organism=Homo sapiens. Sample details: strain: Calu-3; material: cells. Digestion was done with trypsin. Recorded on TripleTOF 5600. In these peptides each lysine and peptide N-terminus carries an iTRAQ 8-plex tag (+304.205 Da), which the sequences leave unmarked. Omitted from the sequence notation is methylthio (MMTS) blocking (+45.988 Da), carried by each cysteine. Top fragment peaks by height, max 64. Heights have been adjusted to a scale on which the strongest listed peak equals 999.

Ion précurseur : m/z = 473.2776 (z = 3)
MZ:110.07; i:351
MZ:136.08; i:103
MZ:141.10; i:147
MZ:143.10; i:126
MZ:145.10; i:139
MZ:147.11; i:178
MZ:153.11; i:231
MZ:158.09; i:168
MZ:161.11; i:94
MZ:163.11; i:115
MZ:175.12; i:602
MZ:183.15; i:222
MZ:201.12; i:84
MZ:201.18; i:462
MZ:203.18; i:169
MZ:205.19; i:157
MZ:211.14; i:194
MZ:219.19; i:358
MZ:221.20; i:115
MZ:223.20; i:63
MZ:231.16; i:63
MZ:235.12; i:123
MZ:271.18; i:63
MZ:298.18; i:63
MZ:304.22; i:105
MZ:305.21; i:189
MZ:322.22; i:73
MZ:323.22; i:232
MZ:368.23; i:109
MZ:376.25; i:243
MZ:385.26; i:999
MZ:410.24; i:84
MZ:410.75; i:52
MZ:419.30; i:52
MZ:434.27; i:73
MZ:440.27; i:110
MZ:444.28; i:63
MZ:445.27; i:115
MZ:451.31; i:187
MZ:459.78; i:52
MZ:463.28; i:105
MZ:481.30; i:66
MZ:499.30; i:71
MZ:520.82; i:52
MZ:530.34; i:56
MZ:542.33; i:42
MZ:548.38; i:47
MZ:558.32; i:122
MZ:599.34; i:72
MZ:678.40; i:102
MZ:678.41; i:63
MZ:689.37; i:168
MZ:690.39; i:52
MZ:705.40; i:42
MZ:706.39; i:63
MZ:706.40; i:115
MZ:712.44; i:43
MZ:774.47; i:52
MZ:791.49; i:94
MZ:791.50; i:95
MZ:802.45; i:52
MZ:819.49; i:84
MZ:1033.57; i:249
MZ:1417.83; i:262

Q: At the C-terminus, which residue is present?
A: Residue: arginine (R).

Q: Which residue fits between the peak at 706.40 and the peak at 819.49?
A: The distance between the peaks is 113.09, which fits the residue mass of leucine or isoleucine (L/I), 113.08.

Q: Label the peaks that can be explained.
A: 175.12 is y1; 385.26 is y3; 599.34 is y5; 712.44 is y6; 231.16 is b1(2+); 706.40 is b4; 819.49 is b5; 410.24 is b5(2+); 459.78 is b6(2+); 1033.57 is b7; 271.18 is y2-NH3; 368.23 is y3-NH3; 558.32 is b3-NH3; 689.37 is b4-NH3; 802.45 is b5-NH3; 678.40 is a4; 791.49 is a5; 1417.83 is prec; 305.21 is whole tag

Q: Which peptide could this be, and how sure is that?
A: RGGMIVDPLR
Match probability: 99%

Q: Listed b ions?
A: b1, b4, b5, b6 and b7.